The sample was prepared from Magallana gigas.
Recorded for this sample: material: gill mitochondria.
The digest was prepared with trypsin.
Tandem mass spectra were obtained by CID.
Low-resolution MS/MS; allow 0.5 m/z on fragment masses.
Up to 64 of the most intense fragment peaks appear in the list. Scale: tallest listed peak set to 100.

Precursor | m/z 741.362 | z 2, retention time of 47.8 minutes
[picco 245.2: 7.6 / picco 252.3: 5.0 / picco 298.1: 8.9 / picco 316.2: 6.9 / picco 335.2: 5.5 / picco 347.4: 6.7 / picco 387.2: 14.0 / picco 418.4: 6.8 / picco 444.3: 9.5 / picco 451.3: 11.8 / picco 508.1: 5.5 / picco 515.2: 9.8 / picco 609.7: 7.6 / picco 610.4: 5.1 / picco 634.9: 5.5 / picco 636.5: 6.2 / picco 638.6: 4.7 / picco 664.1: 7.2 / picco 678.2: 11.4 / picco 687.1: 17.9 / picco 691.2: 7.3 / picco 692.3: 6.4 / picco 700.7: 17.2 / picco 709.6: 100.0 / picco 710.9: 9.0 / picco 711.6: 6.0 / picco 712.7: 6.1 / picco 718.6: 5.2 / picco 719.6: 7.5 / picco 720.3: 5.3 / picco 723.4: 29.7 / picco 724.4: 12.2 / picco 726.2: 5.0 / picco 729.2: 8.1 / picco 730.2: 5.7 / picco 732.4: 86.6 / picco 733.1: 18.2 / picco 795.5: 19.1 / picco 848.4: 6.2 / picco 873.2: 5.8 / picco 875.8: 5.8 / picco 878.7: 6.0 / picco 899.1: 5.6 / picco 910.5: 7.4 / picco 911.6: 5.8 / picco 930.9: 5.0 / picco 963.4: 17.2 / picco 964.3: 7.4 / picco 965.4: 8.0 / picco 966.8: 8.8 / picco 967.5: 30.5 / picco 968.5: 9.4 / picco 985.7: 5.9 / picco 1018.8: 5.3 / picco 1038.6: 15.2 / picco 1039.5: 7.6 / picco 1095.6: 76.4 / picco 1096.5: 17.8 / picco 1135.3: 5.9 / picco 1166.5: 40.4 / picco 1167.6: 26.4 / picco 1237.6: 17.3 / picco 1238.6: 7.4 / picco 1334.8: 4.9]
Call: M[+15.9949]PAAGAGDMFVATVK
Confidence in the match: firm
Mods: oxidation on M1
Chemical formula: C64H104N16O20S2
Theoretical neutral mass: 1480.7054 Da
Explained intensity: 53%
Backbone bonds with an ion: 11 of 14
Observed mass: 1480.709 Da
Order taken from the database: M9-F10, T13-K15
Explained peaks: 347.4 = y3; 418.4 = y4; 795.5 = y7; 910.5 = y8; 967.5 = y9; 1038.6 = y10; 1095.6 = y11; 1166.5 = y12; 1237.6 = y13; 1334.8 = y14; 245.2 = b2; 316.2 = b3; 387.2 = b4; 444.3 = b5; 515.2 = b6; 687.1 = b8; 965.4 = b10; 1135.3 = b12; 298.1 = b3-H2O; 732.4 = precursor-H2O^2; 968.5 = y9 M+1; 1039.5 = y10 M+1; 1096.5 = y11 M+1; 1167.6 = y12 M+1; 1238.6 = y13 M+1